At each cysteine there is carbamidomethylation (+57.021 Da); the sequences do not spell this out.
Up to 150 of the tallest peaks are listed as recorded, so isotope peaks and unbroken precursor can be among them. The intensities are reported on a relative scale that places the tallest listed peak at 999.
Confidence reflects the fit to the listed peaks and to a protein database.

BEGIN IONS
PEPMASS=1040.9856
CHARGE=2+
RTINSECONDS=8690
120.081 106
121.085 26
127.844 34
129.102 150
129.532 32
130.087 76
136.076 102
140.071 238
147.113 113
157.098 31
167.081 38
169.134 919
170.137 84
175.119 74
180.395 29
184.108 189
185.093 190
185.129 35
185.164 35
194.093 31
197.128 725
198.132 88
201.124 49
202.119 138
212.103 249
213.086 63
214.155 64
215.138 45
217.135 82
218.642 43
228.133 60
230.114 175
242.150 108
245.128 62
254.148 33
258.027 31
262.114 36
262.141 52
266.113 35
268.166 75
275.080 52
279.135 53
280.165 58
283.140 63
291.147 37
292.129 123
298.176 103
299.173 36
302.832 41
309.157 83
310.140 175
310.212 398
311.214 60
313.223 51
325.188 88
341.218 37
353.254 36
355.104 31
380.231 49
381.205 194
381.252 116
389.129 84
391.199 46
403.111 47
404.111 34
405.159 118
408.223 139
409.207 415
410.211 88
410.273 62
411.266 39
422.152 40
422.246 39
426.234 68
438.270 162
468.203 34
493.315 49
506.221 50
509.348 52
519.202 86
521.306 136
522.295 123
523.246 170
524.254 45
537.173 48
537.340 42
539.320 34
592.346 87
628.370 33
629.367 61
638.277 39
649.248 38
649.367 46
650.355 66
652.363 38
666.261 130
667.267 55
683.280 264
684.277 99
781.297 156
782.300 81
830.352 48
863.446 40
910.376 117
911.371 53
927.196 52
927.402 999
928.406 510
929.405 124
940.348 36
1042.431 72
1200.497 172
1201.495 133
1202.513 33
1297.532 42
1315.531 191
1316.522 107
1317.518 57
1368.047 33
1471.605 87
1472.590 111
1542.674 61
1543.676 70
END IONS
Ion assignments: [(927.402, "y7"), (169.134, "int(PV-28)"), (197.128, "int(PV)"), (928.406, "y7 isotope"), (409.207, "y3"), (310.212, "int(PVL)"), (683.280, "y5"), (212.103, "b2-18"), (1315.531, "y11"), (230.114, "b2"), (310.140, "b3-17"), (1200.497, "y10"), (523.246, "y4"), (438.270, "int(PVLAG)"), (781.297, "int(PFCNFD)"), (129.102, "y1-18"), (408.223, "b4-18"), (202.119, "a2"), (521.306, "b5-18"), (1201.495, "y10 isotope"), (666.261, "y5-17"), (929.405, "y7 2nd isotope"), (522.295, "b5-17"), (405.159, "int(PFC)"), (910.376, "y7-17"), (381.252, "int(PVLA)"), (147.113, "y1"), (242.150, "int(LAG)"), (120.081, "F immonium"), (298.176, "int(TPV)"), (410.211, "y3 isotope"), (198.132, "int(PV) isotope"), (592.346, "b6-18"), (1471.605, "y13"), (519.202, "int(PFCN)"), (170.137, "int(PV-28) isotope"), (389.129, "int(N[+0.9840]GTD)"), (309.157, "b3-18"), (217.135, "int(PF-28)"), (782.300, "int(PFCNFD) isotope"), (130.087, "y1-17"), (1543.676, "y14 isotope"), (426.234, "b4"), (650.355, "b7-17"), (213.086, "b2-17"), (245.128, "int(PF)"), (1542.674, "y14"), (228.133, "int(AGV)"), (311.214, "int(PVL) isotope"), (280.165, "int(TPV-18)"), (667.267, "y5-17 isotope"), (262.141, "y2"), (275.080, "int(CN)"), (506.221, "y4-17"), (830.352, "y6"), (537.173, "int(CNFD)"), (649.367, "b7-18"), (391.199, "y3-18"), (524.254, "y4 isotope"), (1297.532, "y11-18"), (537.340, "int(PVLAGV)"), (863.446, "b9-18"), (422.152, "int(FCN)"), (341.218, "int(VLAG)"), (299.173, "a3"), (185.129, "int(LA)"), (539.320, "b5"), (157.098, "int(GV)"), (121.085, "F immonium isotope")]
Match: QTPVLAGVN[+0.9840]GTDPFCNFDK (secure, 99%)
PTMs: deamidation on N9; Formula: C91H137N23O31S; Error: -0.2 ppm; Intensity explained: 74%; Backbone bonds with an ion: 13 of 18; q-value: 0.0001; From protein: TIM-barrel domain-containing protein (PMI0151, B4EU89); Position in protein: 86-104; Neutral mass: 2079.957 Da; Stretches of unproven order: Q1-T2, P3-V4, G7-V8, G10-D12

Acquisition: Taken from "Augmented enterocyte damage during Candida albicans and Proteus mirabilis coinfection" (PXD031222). The study covers Candida albicans and Proteus mirabilis HI4320. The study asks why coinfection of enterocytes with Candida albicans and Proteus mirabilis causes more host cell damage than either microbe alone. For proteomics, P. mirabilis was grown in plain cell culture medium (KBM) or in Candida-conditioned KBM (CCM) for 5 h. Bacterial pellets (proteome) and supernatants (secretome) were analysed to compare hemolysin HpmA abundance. Sample details: strain: HI4320; medium: KBM cell culture medium; treatment: none (unconditioned medium); time: 5 h. The proteins had been digested by trypsin. Note that the instrument was Q Exactive HF.